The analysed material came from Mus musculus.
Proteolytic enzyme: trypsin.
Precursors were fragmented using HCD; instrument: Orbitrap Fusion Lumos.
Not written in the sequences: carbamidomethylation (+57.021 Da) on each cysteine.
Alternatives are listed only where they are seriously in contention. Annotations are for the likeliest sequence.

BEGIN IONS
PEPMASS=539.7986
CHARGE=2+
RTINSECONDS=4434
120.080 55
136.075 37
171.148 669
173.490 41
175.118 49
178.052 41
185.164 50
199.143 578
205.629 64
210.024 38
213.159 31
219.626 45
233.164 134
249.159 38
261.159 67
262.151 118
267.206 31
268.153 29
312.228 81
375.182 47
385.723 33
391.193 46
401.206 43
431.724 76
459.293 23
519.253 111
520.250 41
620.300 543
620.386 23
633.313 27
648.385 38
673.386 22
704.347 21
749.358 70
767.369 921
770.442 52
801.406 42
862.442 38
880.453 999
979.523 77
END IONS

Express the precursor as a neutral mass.
A neutral mass of 1077.583 Da follows from (m/z − 1.00728) × 2.

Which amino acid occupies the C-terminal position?
That is arginine (R).

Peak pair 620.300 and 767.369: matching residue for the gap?
The gap is 147.069, which matches phenylalanine (F), residue mass 147.068.

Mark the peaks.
{"175.118": "y1", "262.151": "y2", "391.193": "y3", "519.253": "y4", "620.300": "y5", "767.369": "y6", "880.453": "y7", "979.523": "y8", "199.143": "b2", "312.228": "b3", "459.293": "b4", "749.358": "y6-H2O", "375.182": "y6-H2O++", "862.442": "y7-H2O", "431.724": "y7-H2O++", "171.148": "a2", "185.164": "internal VI-CO", "213.159": "internal VI", "233.164": "internal IF-CO", "261.159": "internal IF", "120.080": "imm. F"}

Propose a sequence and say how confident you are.
1. VVIFTQESR (near certain, 99%)

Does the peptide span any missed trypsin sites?
Missed cleavages: none.

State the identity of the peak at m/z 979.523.
m/z 979.523 is labelled y8, which refers to the last 8 residues (VIFTQESR), charge 1+.

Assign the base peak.
Ion: y7. m/z: 880.453. Corresponds to the last 7 residues (IFTQESR), charge 1+.

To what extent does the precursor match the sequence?
We calculate m/z 539.7982, so the error is +0.7 ppm.